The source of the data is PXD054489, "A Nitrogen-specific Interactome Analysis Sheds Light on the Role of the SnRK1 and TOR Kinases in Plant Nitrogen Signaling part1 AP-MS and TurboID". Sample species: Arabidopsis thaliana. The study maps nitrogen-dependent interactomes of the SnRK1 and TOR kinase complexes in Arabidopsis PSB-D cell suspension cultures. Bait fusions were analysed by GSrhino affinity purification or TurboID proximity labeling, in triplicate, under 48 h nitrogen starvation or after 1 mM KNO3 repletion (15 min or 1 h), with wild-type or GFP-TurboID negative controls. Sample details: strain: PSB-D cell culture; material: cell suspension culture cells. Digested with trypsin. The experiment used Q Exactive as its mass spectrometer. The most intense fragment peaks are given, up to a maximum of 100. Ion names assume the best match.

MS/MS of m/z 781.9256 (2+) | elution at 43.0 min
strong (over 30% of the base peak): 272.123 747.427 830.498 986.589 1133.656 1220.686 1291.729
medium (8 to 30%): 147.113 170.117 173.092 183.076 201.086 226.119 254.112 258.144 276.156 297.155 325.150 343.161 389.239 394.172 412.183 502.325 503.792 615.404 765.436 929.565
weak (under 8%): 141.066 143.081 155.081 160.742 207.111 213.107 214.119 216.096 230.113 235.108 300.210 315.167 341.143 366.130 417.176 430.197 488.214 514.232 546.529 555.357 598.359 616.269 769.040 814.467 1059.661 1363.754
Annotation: [(147.113, "y1+"), (276.156, "y2+"), (389.239, "y3+"), (502.325, "y4+"), (615.404, "y5+"), (830.498, "y7+"), (929.565, "y8+"), (986.589, "y9+"), (1133.656, "y10+"), (1220.686, "y11+"), (1291.729, "y12+"), (201.086, "b2+"), (272.123, "b3+"), (343.161, "b4+"), (430.197, "b5+"), (258.144, "y2-H2O+"), (183.076, "b2-H2O+"), (254.112, "b3-H2O+"), (325.150, "b4-H2O+"), (412.183, "b5-H2O+"), (616.269, "b7-H2O+"), (173.092, "a2+"), (315.167, "a4+"), (143.081, "internal AA"), (207.111, "internal SF-CO"), (214.119, "internal VN"), (216.096, "internal NT"), (230.113, "internal AAS"), (235.108, "internal SF")]
Sequence: EAAASFGVNTILLEK - 0.99
Modified residues: none; Formula: C70H115N17O23; Error: +0.9 ppm; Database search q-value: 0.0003; Measured neutral mass: 1561.837 Da